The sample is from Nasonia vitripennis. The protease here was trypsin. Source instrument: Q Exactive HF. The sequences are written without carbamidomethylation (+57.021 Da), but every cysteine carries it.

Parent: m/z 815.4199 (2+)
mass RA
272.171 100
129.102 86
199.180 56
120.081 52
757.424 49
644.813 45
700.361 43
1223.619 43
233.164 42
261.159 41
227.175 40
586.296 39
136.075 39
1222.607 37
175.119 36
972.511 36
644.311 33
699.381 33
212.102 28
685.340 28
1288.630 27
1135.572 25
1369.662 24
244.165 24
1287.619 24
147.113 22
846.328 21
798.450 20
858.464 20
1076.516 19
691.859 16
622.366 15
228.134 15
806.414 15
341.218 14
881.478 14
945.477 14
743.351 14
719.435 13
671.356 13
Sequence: LFFSYNTPEDKLR [almost certain]
Chemical formula: C76H112N18O22
Monoisotopic mass: 1628.8199 Da
Error: +3.3 ppm
Explained intensity: 38%
Observed mass: 1628.825 Da
Order not shown by the fragments: L1-F2, P8-L12
Peak assignments:
imm F: 120.081
imm Y: 136.075
y1: 175.119
a2: 233.164
b2: 261.159
y11++: 685.340
y6: 757.424
precursor-H2O++: 806.414
y7: 858.464
y8: 972.511
y9: 1135.572
y10: 1222.607
y10 13C: 1223.619
y11: 1369.662
Probably co-isolated: LINPNMM[Oxidation]VLGQEPR (2+), giving b2 227.175, y2 272.171, b3 341.218, y5 586.296, y6 699.381, y7 798.450, y8 945.477, y9 1076.516, y11 1287.619